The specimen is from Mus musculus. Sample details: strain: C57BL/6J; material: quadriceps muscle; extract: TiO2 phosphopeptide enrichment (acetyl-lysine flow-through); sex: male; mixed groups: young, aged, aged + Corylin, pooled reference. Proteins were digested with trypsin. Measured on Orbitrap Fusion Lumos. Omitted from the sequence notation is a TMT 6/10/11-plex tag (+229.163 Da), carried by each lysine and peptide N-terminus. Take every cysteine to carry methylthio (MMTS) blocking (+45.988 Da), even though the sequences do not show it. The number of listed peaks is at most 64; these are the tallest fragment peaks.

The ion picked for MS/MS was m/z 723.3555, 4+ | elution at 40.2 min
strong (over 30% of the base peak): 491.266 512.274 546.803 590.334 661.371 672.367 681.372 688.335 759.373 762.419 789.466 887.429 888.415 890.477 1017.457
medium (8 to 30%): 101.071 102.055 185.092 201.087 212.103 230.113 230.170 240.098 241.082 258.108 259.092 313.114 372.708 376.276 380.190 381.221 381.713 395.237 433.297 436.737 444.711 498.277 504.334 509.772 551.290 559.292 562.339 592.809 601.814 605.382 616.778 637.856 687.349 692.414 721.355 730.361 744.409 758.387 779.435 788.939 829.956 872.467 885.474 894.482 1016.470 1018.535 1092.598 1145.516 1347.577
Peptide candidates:
1. SSSVATQQT(ph)TLSSIPS(ph)HPSTAGK [0.35]
2. SSSVATQQTTLSS(ph)IPS(ph)HPSTAGK [0.30]
3. SSSVATQQTTLS(ph)SIPS(ph)HPSTAGK [0.25]
4. SSSVATQQTT(ph)LSSIPS(ph)HPSTAGK [0.10]
Too few site-determining ions to place the modification firmly.
Neutral mass: 2889.393 Da
Fragment ions (first sequence): 101.071 (Q immonium); 185.092 (int PS); 212.103 (int TQ-H2O); 230.113 (int TQ); 230.170 (whole tag); 376.276 (y1); 395.237 (y6++); 433.297 (y2); 491.266 (b3); 498.277 (y8-H3PO4++); 504.334 (y3); 546.803 (y9-H3PO4++); 562.339 (a4); 590.334 (b4); 605.382 (y4); 661.371 (b5); 692.414 (y5); 730.361 (y12-H2O++); 744.409 (b6-H2O); 762.419 (b6); 789.466 (y6); 872.467 (b7-H2O); 890.477 (b7); 1018.535 (b8); 1092.598 (y9-H3PO4)